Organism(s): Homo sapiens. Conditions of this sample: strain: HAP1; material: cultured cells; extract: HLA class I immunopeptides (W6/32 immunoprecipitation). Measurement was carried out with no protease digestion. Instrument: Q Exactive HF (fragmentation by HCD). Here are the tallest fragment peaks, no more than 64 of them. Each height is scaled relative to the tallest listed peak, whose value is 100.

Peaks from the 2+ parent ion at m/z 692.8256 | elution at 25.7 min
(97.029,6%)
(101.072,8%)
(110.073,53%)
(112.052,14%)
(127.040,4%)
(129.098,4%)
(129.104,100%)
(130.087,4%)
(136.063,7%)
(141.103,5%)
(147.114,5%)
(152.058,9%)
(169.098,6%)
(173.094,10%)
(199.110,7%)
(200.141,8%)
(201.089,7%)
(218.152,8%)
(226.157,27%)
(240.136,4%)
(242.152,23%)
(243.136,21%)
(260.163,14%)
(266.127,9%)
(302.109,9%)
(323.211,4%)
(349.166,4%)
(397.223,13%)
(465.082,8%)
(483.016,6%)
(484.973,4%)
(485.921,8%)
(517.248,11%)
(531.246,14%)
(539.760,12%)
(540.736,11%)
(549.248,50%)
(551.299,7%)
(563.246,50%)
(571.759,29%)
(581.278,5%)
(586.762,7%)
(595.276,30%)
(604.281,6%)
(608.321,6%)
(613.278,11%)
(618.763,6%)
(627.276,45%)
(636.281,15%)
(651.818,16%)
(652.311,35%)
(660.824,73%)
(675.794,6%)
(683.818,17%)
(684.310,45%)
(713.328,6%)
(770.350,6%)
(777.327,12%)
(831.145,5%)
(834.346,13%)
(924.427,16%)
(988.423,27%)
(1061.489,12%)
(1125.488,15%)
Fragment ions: y2 260.163, y3 397.223, y5 551.299, y6 608.321, b6 777.327, b7 834.346, b9 988.423, b10 1125.488, b10^2+ 563.246, b11^2+ 627.276, y2-18 242.152, y2-17 243.136, b6-64 713.328, b7-64 770.350, b9-64 924.427, b10-64 1061.489, b11-17^2+ 618.763, precursor-64^2+ 660.824, precursor-18^2+ 683.818, precursor-17^2+ 684.310, internal-GPGH 349.166, imm Q 101.072, imm H 110.073
Matches:
- REM(ox)ETNGPGHQL	90%
Theoretical neutral mass: 1383.6201 Da | Precursor error: +11.9 ppm | Explained intensity: 47% | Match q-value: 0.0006 | Protein match: Serine/threonine-protein kinase ATR (ATR, Q13535) | Position in protein: 1431-1442 | Order not fixed by the main ion series: R1-N6, P8-G9